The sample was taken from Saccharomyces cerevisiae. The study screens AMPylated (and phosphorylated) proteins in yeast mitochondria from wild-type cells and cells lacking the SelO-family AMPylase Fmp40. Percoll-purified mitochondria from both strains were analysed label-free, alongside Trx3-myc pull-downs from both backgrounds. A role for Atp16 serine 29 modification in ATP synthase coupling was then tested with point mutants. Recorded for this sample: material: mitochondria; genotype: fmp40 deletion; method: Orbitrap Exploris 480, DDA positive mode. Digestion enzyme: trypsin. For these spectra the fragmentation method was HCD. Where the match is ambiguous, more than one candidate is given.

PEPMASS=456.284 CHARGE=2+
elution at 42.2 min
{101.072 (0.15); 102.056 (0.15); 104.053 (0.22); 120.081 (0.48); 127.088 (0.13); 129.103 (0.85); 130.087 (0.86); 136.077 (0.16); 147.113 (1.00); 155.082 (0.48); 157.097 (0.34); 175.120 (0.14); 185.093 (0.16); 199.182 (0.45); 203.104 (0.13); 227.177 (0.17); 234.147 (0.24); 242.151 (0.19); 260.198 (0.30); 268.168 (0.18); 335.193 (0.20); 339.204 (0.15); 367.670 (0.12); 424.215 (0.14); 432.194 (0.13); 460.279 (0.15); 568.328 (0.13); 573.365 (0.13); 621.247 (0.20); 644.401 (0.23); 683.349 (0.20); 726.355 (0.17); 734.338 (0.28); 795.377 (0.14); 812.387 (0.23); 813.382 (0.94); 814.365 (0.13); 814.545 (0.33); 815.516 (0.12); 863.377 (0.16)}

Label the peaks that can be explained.
y1+ +K at 147.113 | y2+ +I at 260.198 | y4+ +AE at 460.279 | y5+ +I at 573.365 | y6+ +A at 644.401 | b2+ +PG at 155.082 | b3+ +L at 268.168 | b4+ +A at 339.204 | y1-H2O+ at 129.103 | y1-NH3+ at 130.087 | a2+ at 127.088 | GLA internal at 242.151 | immonium E at 102.056

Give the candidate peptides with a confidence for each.
1. PGLAIAEIK, probability 0.99

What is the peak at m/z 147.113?
The signal at m/z 147.113 is annotated y1+: the last residue (K), charge 1+.